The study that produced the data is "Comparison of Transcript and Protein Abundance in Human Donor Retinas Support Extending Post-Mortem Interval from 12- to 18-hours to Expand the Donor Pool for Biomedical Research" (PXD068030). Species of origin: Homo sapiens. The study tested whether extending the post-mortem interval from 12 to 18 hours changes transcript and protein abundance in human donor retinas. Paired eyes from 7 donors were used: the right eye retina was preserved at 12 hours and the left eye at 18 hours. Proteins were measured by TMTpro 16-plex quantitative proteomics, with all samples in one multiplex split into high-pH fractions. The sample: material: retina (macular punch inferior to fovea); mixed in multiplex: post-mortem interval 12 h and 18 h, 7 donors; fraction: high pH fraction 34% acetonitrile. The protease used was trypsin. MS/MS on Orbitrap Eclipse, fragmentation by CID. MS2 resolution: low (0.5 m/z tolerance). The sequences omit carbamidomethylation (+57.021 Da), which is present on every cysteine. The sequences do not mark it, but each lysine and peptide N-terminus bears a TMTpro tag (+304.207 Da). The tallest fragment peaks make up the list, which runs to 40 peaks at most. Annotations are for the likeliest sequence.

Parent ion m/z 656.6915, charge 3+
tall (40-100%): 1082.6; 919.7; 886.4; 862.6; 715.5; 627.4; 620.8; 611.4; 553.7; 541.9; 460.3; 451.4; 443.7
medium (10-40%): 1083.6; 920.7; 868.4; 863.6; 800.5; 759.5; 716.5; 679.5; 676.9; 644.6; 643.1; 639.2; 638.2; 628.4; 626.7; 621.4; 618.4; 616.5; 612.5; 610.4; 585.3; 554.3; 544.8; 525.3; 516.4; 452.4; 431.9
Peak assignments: y1 +K at 451.4 | y2 +C at 611.4 | y4 +N(+0.98)C at 886.4 | y4(2+) at 443.7 | y5(2+) +Y at 525.3 | y6(2+) +G at 553.7 | y7(2+) +F at 627.4 | y8(2+) +V at 676.9 | b3 +VVL at 616.5 | b4 +V at 715.5 | b5 +F at 862.6 | b5(2+) at 431.9 | b6 +G at 919.7 | b6(2+) at 460.3 | b7 +Y at 1082.6 | b7(2+) at 541.9 | b9(2+) +N(+0.98)C at 679.5 | b10(2+) +C at 759.5 | y4-H2O at 868.4 | y1 isotope at 452.4 | y2 isotope at 612.5 | b4 isotope at 716.5 | b5 isotope at 863.6 | b6 isotope at 920.7 | b7 isotope at 1083.6
Peptide call: VVLVFGYN(+0.98)CCK
Estimated confidence: high
Monoisotopic mass: 1967.0506 Da; Matched intensity: 74%; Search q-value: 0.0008; Source protein: F-box only protein 22 (FBXO22, Q8NEZ5); Position in protein: 219-229; Precursor neutral mass: 1967.053 Da; Order not fixed by the main ion series: V1-L3, N8-C9